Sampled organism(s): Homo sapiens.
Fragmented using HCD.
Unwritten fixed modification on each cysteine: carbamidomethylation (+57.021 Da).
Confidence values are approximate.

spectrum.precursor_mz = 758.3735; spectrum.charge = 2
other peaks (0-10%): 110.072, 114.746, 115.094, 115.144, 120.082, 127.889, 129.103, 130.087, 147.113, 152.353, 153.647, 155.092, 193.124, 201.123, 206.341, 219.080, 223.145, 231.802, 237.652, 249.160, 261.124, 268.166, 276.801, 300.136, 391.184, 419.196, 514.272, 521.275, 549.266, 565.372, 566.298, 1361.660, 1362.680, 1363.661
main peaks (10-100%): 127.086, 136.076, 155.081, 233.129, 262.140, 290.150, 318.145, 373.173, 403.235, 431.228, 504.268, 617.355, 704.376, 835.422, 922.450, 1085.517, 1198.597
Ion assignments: {"147.113": "y1 +K", "262.140": "y2 +D", "391.184": "y3 +E", "504.268": "y4 +L", "617.355": "y5 +L", "704.376": "y6 +S", "835.422": "y7 +M", "922.450": "y8 +S", "1085.517": "y9 +Y", "1198.597": "y10 +L", "1361.660": "y11 +Y", "155.081": "b2 +GP", "318.145": "b3 +Y", "431.228": "b4 +L", "129.103": "y1-H2O", "130.087": "y1-NH3", "373.173": "y3-H2O", "300.136": "b3-H2O", "127.086": "a2", "290.150": "a3", "403.235": "a4", "201.123": "int(SL)", "219.080": "int(SM)", "233.129": "int(PY-CO)", "261.124": "int(PY)", "419.196": "int(SMSL)", "136.076": "immonium Y"}
Possible identities:
1) GPYLYSMSLLEDK (99%)
PTMs: none
Elemental formula: C69H106N14O22S
Calculated monoisotopic mass: 1514.7327 Da
Precursor error: -0.2 ppm
Share of listed intensity explained: 88%
Cleavages seen: 11 of 12
Protein: Retinoid-inducible serine carboxypeptidase (SCPEP1, Q9HB40)
Species: Homo sapiens
Measured neutral mass: 1514.732 Da
Residues whose order the peaks leave open: G1-P2